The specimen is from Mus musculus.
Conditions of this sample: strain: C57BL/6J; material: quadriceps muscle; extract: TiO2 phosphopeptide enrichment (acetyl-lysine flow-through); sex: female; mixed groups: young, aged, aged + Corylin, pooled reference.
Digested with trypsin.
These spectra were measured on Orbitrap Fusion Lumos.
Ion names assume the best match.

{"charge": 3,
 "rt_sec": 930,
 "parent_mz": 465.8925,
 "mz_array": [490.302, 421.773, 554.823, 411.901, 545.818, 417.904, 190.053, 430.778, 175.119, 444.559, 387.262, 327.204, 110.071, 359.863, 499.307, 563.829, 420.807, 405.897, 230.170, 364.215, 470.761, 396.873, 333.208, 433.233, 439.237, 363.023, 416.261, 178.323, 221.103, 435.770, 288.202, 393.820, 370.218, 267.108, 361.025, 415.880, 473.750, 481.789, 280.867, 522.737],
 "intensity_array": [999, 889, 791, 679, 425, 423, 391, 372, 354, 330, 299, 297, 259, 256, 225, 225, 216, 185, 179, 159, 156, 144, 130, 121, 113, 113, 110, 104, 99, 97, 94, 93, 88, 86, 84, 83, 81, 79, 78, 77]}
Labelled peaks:
* 110.071 = Imm-H
* 175.119 = y1
* 190.053 = b1
* 230.170 = cleaved tag
* 267.108 = internal-EH
* 288.202 = y2
* 359.863 = y6+++
* 387.262 = y4++
* 416.261 = y3
* 421.773 = y5-H3PO4++
* 433.233 = p-H3PO4+++
* 444.559 = p-CH4SO+++
* 470.761 = y5++
* 490.302 = y6-H3PO4++
* 554.823 = y7-H3PO4++
Best candidate: (+42.01)-M(+15.99)EHS(+79.97)K(+229.16)QIR - very high, 99%
Modifications: acetylation on the N-terminus, oxidation on M1, phosphorylation on S4 and a TMT 6/10/11-plex tag on K5
Calculated mass: 1394.6580 Da
Precursor error: -1.7 ppm
Cleavages seen: 7 of 7
Protein: Glycogen debranching enzyme (Agl, F8VPN4)
Position in protein: 1-8
Protein's organism: Mus musculus
Precursor neutral mass: 1394.656 Da